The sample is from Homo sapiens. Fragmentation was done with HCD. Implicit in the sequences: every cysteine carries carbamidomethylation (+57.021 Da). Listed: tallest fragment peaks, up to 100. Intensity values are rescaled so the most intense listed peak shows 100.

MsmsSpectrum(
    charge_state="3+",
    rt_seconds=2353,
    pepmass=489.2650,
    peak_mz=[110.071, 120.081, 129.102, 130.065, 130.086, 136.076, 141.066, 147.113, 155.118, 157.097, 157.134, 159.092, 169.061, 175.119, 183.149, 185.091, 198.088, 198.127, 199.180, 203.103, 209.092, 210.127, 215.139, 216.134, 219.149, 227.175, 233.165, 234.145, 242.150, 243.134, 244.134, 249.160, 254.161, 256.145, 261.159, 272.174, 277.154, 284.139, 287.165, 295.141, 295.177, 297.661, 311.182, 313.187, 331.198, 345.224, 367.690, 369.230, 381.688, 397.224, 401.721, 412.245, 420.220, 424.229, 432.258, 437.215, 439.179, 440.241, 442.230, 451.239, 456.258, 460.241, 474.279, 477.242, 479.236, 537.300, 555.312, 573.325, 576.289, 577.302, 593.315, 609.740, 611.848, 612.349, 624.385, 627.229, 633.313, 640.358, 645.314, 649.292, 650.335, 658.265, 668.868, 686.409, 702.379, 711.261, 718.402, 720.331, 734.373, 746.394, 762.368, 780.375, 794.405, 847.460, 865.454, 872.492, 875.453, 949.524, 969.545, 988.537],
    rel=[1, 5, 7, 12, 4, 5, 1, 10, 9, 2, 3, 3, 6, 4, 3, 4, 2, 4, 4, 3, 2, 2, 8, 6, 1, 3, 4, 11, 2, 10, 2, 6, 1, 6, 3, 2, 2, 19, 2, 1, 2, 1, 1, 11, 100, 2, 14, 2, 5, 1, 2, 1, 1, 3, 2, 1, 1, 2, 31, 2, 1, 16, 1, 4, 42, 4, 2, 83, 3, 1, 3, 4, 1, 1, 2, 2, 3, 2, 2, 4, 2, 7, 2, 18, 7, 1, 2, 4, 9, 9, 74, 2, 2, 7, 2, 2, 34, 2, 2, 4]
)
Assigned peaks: y3 331.20, y5 573.33, b7-H2O 762.37, b5-H2O 479.24, b8-H2O 875.45, y4-H2O 442.23, PW internal 284.14, y6 686.41, y4 460.24, y3-H2O 313.19, y2 234.15, LE internal 243.13, y1 147.11, LE-CO internal 215.14, y1-H2O 129.10, b2-H2O 169.06, PW-CO internal 256.15, y2-H2O 216.13, b7-H2O++ 381.69, y1-NH3 130.09, b9-H2O 988.54, PS internal 185.09, IL-CO internal 199.18, b6-H2O 576.29, immonium W 159.09, IL internal 227.18, b7 780.38, y11++ 640.36, y8 969.55, y12++ 668.87, y5-H2O 555.31, y7 872.49, RPW internal 440.24, y3-H2O++ 157.10, y5++ 287.17, PR internal 254.16, y10++ isotope 612.35, GPR internal 311.18, PWI internal 397.22, y10++ 611.85
Sequence: EGGPRPWILEPSK - firm
Modified residues: none; Formula: C67H104N18O19; Monoisotopic mass: 1464.7725 Da; Precursor mass error: +0.4 ppm; Explained intensity: 73%; Bonds covered: 11 of 12; Protein match: Nuclear pore membrane glycoprotein 210 (NUP210, Q8TEM1); Protein positions: 665-677; Measured neutral mass: 1464.773 Da